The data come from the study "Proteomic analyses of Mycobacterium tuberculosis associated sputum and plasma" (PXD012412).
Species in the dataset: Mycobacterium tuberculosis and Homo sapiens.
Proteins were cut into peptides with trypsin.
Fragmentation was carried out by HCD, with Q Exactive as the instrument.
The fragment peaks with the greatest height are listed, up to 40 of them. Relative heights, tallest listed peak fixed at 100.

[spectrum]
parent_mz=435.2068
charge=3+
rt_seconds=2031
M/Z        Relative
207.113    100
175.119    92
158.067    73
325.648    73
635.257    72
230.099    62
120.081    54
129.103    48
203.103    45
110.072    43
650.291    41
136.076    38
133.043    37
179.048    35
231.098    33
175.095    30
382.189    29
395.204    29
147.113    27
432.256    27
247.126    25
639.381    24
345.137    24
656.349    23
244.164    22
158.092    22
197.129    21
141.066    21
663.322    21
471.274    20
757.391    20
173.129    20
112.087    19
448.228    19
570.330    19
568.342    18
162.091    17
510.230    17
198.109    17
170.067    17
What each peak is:
- 175.12: y1+
- 432.26: y4+
- 656.35: y6+
- 757.39: y7+
- 158.09: y1-NH3+
- 173.13: a2+
- 110.07: imm H
- 112.09: imm R-NH3
- 133.04: imm C(cam)
Suggested sequence: LSDC(cam)ATSHGSLR
Reliability: 85%
Chemical formula: C51H86N18O20S
Error: -0.1 ppm
Share of listed intensity explained: 22%
Bonds covered: 4 of 11
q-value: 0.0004
Protein match: BPI fold-containing family B member 1 (BPIFB1, Q8TDL5)
Protein positions: 155-166
Taxon: Homo sapiens
Observed mass: 1302.599 Da
Cleavage: one end was not made by the enzyme
Residues the ladder does not order: L1-A5, S7-H8, G9-L11